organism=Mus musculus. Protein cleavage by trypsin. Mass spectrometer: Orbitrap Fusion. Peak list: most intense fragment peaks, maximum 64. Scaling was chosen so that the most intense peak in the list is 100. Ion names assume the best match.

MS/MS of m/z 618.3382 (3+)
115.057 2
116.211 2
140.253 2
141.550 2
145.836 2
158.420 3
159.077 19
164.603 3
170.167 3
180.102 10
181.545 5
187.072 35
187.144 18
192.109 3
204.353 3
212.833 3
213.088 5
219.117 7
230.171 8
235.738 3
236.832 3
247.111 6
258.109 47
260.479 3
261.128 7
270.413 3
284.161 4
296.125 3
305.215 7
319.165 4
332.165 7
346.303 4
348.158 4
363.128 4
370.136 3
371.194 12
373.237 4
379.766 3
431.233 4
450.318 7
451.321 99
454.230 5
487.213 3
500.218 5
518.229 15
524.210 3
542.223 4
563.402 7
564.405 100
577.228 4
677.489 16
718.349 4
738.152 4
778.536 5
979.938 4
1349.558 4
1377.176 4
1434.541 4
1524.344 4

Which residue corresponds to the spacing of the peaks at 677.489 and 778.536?
gap=101.047; residue=threonine (T); residue mass=101.048

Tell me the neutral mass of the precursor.
1851.993 Da, from (m/z − 1.00728) × 3.

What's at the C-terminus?
Lysine, K.

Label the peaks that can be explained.
a2 at 159.077 | b2 at 187.072 | internal-M(ox)V-28 at 219.117 | internal-M(ox)V at 247.111 | b3 at 258.109 | internal-LM(ox) at 261.128 | cleaved tag at 305.215 | internal-ALM(ox) at 332.165 | internal-M(ox)VT at 348.158 | b4 at 371.194 | internal-ALM(ox)V at 431.233 | y1 at 451.321 | b5-64 at 454.230 | b5-18 at 500.218 | b5 at 518.229 | y2 at 564.405 | y3 at 677.489 | b7 at 718.349 | y4 at 778.536

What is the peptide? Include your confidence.
DAALM(ox)VTNDGATILK(tmtpro) [99%]